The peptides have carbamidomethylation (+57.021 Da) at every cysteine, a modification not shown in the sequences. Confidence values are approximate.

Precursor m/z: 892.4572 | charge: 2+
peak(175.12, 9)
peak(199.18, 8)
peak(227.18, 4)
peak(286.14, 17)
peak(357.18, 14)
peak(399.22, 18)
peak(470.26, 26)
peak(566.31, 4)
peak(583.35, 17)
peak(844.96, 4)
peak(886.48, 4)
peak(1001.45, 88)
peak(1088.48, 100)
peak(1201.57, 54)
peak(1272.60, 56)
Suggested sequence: ILDGLALSPEEEAAAER (good)
Chemical formula: C76H126N20O29; Theoretical neutral mass: 1782.9000 Da; Precursor error: -0.1 ppm; Explained intensity: 91%; Source protein: Heme oxygenase (hemO, Q88P48); Location: 157-173; Organism: Pseudomonas putida; Observed mass: 1782.900 Da; Order not fixed by the main ion series: D3-G4, P9-E16
Explained peaks:
ion	m/z
y1+	175.12
y9+	1001.45
y10+	1088.48
y11+	1201.57
y12+	1272.60
b2+	227.18
b4+	399.22
b6+	583.35
a2+	199.18
int LDG	286.14
int DGLA	357.18

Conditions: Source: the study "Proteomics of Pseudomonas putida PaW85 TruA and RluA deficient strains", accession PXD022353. Biological source: Pseudomonas putida KT2440. The sample: strain: PaW85 (KT2440 isogenic); material: whole cells; genotype: truA deletion; medium: M9 glucose + casamino acids; time: mid-log phase. Digest: trypsin. Measured on LTQ Orbitrap XL.